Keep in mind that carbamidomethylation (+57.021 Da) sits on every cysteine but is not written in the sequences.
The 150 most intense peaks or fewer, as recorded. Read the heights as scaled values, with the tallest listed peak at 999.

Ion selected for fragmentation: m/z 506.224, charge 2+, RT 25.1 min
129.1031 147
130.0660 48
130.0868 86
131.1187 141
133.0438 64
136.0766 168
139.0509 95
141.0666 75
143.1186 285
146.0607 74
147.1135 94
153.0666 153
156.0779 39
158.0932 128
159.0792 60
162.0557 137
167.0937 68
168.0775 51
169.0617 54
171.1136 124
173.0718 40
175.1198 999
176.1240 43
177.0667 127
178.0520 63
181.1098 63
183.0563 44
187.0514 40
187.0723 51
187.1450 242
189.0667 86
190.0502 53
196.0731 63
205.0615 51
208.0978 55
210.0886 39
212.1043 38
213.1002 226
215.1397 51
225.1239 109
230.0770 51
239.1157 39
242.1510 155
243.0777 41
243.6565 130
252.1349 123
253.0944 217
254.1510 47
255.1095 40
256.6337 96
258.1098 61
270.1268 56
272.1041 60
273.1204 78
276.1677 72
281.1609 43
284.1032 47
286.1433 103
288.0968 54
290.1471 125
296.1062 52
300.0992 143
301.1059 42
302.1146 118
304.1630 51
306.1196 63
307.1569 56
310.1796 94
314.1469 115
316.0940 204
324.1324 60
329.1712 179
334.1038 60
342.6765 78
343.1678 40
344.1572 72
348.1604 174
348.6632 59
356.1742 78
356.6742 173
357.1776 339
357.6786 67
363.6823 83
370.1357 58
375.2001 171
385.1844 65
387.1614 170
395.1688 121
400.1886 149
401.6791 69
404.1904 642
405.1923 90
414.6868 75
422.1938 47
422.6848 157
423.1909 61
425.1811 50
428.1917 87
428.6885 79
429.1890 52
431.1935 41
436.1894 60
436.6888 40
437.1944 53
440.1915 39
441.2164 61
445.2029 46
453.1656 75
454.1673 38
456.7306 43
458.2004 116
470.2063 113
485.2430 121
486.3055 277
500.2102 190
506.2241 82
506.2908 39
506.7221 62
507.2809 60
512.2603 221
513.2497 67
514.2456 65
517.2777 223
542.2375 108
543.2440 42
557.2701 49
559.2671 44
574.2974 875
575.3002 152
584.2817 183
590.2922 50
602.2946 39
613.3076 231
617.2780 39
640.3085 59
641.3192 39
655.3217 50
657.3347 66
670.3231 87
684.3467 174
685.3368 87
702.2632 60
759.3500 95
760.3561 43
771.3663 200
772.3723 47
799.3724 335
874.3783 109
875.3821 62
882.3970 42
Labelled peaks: b2 = 253.09, immonium Y = 136.08, y1-H2O = 129.10, b4 = 395.17, y3 = 470.21, y7 = 874.38, b5 = 542.24, y6 = 759.35, y2 = 310.18, y1 = 147.11, y1-NH3 = 130.09, precursor^2+ = 506.22, a5 = 514.25, immonium C(cam) = 133.04, b3-H2O = 306.12, precursor^2+ iso1 = 506.72, y7 iso1 = 875.38, b6 = 702.26, b3 = 324.13, y6 iso1 = 760.36, b5 iso1 = 543.24, y4 = 617.28
Suggested sequence: HN[+0.9840]AAFCYK
Estimated confidence: strong
Elemental formula: C45H62N12O13S; Monoisotopic mass: 1010.4280 Da; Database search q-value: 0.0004; Protein match: Sorbitol dehydrogenase (SORD, Q00796); Location: 135-142; Order taken from the database: none

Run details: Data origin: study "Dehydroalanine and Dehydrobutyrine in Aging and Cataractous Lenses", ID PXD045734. The sample is from Homo sapiens. The protease used was trypsin. Spectra from Q Exactive, fragmentation method HCD.